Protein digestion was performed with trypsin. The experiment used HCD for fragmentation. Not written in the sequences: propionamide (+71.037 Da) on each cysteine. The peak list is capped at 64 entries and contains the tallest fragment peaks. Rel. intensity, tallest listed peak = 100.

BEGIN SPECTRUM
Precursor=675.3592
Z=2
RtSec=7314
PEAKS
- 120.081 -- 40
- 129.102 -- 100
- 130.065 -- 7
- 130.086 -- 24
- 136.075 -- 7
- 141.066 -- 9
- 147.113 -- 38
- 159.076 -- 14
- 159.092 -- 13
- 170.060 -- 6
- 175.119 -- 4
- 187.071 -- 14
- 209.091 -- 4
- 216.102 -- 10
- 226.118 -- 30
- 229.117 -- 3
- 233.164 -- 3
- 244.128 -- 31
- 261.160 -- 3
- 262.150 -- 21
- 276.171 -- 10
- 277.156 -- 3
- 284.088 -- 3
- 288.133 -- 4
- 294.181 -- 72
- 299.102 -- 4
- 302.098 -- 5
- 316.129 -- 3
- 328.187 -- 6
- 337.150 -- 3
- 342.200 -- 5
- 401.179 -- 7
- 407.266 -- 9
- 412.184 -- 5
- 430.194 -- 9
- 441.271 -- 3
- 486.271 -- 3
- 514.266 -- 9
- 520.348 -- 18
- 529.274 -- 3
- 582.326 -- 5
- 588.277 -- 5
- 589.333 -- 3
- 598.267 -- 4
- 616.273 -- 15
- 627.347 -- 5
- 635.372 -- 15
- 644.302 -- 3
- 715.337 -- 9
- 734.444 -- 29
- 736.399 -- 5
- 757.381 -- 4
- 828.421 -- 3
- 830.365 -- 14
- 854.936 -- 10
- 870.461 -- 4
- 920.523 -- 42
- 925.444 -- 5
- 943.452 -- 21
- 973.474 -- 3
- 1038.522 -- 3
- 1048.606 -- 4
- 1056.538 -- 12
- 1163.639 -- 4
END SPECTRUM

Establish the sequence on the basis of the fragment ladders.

Precursor: m/z 675.3592; charge: 2+; neutral mass: 1348.704 Da.

The y series goes from the C-terminus, and its starting value is water plus a proton (19.018):
y1 147.113: +128.095 = K
y2 294.181: +147.068 = F
y3 407.266: +113.085 = L/I
y4 520.348: +113.082 = L/I
y5 635.372: +115.024 = D
y6 734.444: +99.072 = V
y7 920.523: +186.079 = W
y8 1048.606: +128.083 = K
y9 1163.639: +115.033 = D
Interval from the last y ion to the full peptide (MH+): 186.07 = perhaps W, or A + D, or E + G (order unknown)

The b series is read from the N-terminus and starts from a proton (1.007):
b ion 187.071: +186.064 = perhaps W, or A + D, or E + G (order unknown)
b ion 302.098: +115.027 = D
b ion 430.194: +128.096 = K
b ion 616.273: +186.079 = W
b ion 715.337: +99.064 = V
b ion 830.365: +115.028 = D
b ion 943.452: +113.087 = L/I
b ion 1056.538: +113.086 = L/I
Remainder from the last b ion to MH+ minus water: 275.16 = perhaps F + K (order unknown)

That gives [gap 186.064]DKWVDLLFK; these steps do not settle the rest. Leu and Ile weigh the same, so both are written L.

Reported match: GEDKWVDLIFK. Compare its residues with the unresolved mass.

- GE: calculated 186.064, observed 186.064
Total: 1348.703 Da calculated, 1348.704 Da from the precursor.

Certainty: confident
Annotated peaks:
ion	m/z
Imm-F	120.08
y(1)-H2O	129.10
y(1)-NH3	130.09
y(1)	147.11
a(2)	159.08
Imm-W	159.09
b(2)	187.07
internal DL	229.12
internal IF-CO	233.16
internal DK	244.13
internal IF	261.16
y(2)-H2O	276.17
y(2)-NH3	277.16
b(3)-H2O	284.09
y(2)	294.18
b(3)	302.10
internal VDL	328.19
internal DLI	342.20
internal WVD	401.18
y(3)	407.27
b(4)-H2O	412.18
b(4)	430.19
internal VDLI	441.27
internal WVDL	514.27
y(4)	520.35
internal DKWV	529.27
y(9)^2	582.33
a(5)	588.28
b(5)-H2O	598.27
b(5)	616.27
y(5)	635.37
b(6)	715.34
y(6)	734.44
b(7)	830.37
y(7)	920.52
b(8)-H2O	925.44
b(8)	943.45
b(9)-H2O	1038.52
y(8)	1048.61
b(9)	1056.54
y(9)	1163.64